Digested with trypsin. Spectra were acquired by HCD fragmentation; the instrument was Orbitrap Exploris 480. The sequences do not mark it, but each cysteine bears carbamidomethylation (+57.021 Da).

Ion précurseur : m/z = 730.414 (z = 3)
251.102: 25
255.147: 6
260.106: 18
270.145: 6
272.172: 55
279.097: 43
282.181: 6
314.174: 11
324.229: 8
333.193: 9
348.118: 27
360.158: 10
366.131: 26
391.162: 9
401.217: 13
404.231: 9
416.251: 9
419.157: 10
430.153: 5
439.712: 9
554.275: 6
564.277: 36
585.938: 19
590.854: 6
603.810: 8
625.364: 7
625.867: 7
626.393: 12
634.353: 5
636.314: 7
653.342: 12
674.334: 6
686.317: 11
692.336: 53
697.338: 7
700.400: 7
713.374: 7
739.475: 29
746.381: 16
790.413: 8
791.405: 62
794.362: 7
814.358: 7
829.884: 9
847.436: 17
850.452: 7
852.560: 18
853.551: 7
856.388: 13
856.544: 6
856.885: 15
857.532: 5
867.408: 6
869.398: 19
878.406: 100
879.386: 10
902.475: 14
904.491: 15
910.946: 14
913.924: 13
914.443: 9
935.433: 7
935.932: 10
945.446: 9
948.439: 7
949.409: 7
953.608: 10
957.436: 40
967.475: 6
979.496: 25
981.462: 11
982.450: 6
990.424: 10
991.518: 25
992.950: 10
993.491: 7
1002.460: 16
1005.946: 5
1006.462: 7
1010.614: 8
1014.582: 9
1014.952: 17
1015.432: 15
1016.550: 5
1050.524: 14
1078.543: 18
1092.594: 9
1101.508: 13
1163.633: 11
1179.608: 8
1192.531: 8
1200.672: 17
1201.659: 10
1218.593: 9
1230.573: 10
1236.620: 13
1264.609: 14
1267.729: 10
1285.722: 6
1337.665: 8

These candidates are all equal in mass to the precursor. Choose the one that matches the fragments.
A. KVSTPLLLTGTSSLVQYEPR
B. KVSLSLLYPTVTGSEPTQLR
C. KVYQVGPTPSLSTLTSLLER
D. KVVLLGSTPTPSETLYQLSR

A, KVSTPLLLTGTSSLVQYEPR. Ion matches (b and y): 18 for A, 0 for B, 1 for C and 2 for D.

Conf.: high
Annotation:
y2	272.172
y3	401.217
y4	564.277
y5	692.336
y6	791.405
y7	904.491
y8	991.518
y9	1078.543
y10	1179.608
y11	1236.620
y12	1337.665
b4	416.251
b6	626.393
b7	739.475
b8	852.560
b9	953.608
b10	1010.614
b13	1285.722
y2-NH3	255.147
y5-H2O	674.334
y11-H2O	1218.593
b12-H2O^2	590.854
b13-H2O	1267.729
internal PLL	324.229